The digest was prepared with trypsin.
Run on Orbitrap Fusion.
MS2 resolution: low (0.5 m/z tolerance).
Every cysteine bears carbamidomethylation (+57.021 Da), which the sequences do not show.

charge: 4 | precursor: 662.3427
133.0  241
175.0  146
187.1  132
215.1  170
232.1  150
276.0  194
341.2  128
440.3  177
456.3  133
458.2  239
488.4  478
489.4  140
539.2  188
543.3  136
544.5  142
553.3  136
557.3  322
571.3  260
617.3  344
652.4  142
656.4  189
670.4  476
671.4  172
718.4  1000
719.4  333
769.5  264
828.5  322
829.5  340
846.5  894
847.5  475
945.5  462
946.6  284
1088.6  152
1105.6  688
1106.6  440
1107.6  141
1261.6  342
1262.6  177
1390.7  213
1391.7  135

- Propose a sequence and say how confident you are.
  #1 ITDGALVVVDCIEGVCVQTETVLR - 0.99

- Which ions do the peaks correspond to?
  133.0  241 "unknown"
175.0  146 "y1"
187.1  132 "a2"
215.1  170 "b2"
232.1  150 "unknown"
276.0  194 "unknown"
341.2  128 "unknown"
440.3  177 "b5-H2O"
456.3  133 "unknown"
458.2  239 "b5"
488.4  478 "y4"
489.4  140 "y4 isotope"
539.2  188 "unknown"
543.3  136 "a6"
544.5  142 "unknown"
553.3  136 "b6-H2O or y9++"
557.3  322 "unknown"
571.3  260 "b6"
617.3  344 "y5"
652.4  142 "b7-H2O"
656.4  189 "unknown"
670.4  476 "b7"
671.4  172 "b7 isotope"
718.4  1000 "y6"
719.4  333 "y6 isotope"
769.5  264 "b8"
828.5  322 "y7-H2O"
829.5  340 "y7-NH3"
846.5  894 "y7"
847.5  475 "y7 isotope"
945.5  462 "y8"
946.6  284 "y8 isotope"
1088.6  152 "y9-NH3"
1105.6  688 "y9"
1106.6  440 "y9 isotope"
1107.6  141 "unknown"
1261.6  342 "y11"
1262.6  177 "y11 isotope"
1390.7  213 "y12"
1391.7  135 "y12 isotope"